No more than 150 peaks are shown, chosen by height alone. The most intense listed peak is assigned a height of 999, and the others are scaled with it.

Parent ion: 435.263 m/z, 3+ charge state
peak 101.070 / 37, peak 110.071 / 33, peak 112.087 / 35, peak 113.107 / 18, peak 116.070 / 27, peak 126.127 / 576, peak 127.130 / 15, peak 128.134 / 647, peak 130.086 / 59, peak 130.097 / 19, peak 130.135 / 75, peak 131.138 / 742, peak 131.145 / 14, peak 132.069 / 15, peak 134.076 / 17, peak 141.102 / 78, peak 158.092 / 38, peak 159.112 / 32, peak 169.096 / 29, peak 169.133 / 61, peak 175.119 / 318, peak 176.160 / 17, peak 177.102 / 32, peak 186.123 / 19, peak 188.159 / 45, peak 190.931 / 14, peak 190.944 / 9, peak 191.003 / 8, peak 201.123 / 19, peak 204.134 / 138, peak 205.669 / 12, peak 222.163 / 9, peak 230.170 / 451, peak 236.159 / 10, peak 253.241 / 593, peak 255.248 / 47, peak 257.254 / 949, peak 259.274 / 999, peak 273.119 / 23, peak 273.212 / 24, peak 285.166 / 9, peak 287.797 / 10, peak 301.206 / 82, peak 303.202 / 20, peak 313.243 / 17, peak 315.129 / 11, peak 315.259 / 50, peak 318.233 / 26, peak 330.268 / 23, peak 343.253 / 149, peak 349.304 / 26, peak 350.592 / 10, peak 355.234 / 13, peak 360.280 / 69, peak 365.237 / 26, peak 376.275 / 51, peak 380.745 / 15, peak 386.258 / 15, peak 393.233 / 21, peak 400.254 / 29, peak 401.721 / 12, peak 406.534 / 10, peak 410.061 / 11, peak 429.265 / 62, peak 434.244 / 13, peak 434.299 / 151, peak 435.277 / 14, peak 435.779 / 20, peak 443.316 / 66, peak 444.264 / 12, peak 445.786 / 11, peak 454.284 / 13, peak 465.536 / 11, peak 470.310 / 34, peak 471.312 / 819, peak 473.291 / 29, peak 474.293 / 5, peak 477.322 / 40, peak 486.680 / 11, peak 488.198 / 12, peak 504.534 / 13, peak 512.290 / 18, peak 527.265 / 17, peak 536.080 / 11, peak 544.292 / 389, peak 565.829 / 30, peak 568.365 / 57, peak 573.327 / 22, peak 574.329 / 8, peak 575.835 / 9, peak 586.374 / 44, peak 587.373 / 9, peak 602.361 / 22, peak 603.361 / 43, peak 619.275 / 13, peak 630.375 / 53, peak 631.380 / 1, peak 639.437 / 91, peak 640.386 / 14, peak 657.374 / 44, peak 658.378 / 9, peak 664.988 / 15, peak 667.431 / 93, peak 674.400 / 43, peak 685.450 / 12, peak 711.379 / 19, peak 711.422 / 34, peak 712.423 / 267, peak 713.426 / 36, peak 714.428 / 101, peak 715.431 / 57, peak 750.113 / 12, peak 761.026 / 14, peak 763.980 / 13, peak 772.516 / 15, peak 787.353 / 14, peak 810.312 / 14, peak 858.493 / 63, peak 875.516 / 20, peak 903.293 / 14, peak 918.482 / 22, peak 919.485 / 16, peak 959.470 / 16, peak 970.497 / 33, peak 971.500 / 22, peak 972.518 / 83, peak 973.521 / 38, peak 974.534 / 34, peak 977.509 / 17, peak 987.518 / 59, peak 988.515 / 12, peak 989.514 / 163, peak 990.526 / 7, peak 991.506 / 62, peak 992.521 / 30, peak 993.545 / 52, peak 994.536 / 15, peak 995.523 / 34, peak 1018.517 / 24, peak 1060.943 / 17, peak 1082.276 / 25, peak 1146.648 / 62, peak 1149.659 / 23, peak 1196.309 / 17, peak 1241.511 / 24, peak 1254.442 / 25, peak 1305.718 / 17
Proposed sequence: (+229.16)-AQDLK(+229.16)DR (high)
Modified residues: a TMT 6/10/11-plex tag on the N-terminus and a TMT 6/10/11-plex tag on K5
Explained intensity: 34%
Cleavages seen: 5 of 6
Protein match: Laminin, beta 1 (MGAL_10B068290, A0A8B6D042)
Position in protein: 1693-1699
Protein's organism: Mytilus galloprovincialis
Stretches of unproven order: K5-D6
Assigned peaks:
131.138 reporter ion
128.134 reporter ion
126.127 reporter ion
230.170 intact tag
544.292 b3
175.119 y1
301.206 b1
130.135 reporter ion
858.493 y5-NH3
429.265 b2
630.375 y3-NH3
657.374 b4
158.092 y1-NH3
101.070 imm(Q)
112.087 imm(R-NH3)
273.212 a1
273.119 y2-NH3
875.516 y5
527.265 b3-NH3
380.745 y4^2
127.130 reporter ion
131.145 reporter ion
658.378 b4 iso1
631.380 y3-NH3 iso1

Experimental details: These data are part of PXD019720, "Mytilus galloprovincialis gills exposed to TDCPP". The sample was prepared from Mytilus galloprovincialis. Gill proteins extracted in urea/thiourea/CHAPS, pooled (4 gills), acetone-precipitated, reduced, alkylated, trypsin-digested, TMT6plex-labelled, high-pH reversed-phase fractionated (8 fractions); nanoLC-MS/MS on an LTQ Orbitrap Elite. Conditions of this sample: run type: fraction series; material: gills; mixed conditions: control, solvent control (acetone) and TDCPP 10 µg/L at 7 and 28 days; extract: high pH reversed-phase peptide fraction; fraction: fraction 4. The peptides result from digestion with trypsin. Data acquired on LTQ Orbitrap Elite.